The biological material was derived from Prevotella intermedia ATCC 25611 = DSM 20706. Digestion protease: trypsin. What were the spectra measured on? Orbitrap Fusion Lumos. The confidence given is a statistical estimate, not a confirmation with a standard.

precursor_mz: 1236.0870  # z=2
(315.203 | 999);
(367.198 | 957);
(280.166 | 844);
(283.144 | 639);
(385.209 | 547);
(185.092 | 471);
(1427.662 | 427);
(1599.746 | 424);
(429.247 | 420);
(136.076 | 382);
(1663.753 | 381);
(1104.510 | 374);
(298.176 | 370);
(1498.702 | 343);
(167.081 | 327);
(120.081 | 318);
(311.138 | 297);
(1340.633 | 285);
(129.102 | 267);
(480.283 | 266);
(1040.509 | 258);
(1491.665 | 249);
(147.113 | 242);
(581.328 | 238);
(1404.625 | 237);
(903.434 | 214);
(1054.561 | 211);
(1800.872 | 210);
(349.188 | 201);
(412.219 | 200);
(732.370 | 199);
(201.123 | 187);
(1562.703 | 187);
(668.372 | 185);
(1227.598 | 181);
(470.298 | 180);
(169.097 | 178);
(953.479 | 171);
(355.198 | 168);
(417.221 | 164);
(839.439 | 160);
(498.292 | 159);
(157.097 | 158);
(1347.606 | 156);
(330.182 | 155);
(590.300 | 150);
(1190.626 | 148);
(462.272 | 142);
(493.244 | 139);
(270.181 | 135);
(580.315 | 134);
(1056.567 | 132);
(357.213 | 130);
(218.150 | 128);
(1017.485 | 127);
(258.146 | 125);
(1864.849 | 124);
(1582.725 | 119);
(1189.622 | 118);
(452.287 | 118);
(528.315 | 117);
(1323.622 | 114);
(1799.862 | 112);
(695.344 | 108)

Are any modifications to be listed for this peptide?
Yes. To report: oxidation on M19.

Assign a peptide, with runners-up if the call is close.
1. FYPSLSITASGGWSNGNGM(+15.99)VNPAK, probability 99%

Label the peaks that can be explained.
Imm-F 120.081 | y1-H2O 129.102 | Imm-Y 136.076 | y1 147.113 | int(PS-CO) 157.097 | int(PS-H2O) 167.081 | int(PA) 169.097 | int(PS) 185.092 | y2-NH3 201.123 | y2 218.150 | a2 283.144 | y3-NH3 298.176 | b2 311.138 | y3 315.203 | int(PSLS) 385.209 | y4-NH3 412.219 | y4 429.247 | int(PSLSI) 498.292 | y5 528.315 | b5-H2O 590.300 | y7-CH4SO 668.372 | b6 695.344 | y7 732.370 | y9-CH4SO 839.439 | y9 903.434 | y10-CH4SO 953.479 | y10 1017.485 | y11-CH4SO 1040.509 | y11 1104.510 | y14-CH4SO 1340.633 | y13 1347.606 | y14 1404.625 | y15-CH4SO 1427.662 | y15 1491.665 | y16-CH4SO 1498.702 | y16 1562.703 | y17-CH4SO 1599.746 | y17 1663.753 | y19-CH4SO 1799.862 | y19-CH4SO 13C 1800.872

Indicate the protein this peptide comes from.
Efflux transporter outer membrane subunit (D2S45_00540, A0A3R8G7R4), residues 306 to 329 (other genes whose proteins hold it: 10).

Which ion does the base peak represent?
Ion y3 is the peak at m/z 315.203: the last 3 residues (PAK), charge 1+.

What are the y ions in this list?
y1, y2, y3, y4, y5, y7, y9, y10, y11, y13, y14, y15, y16 and y17.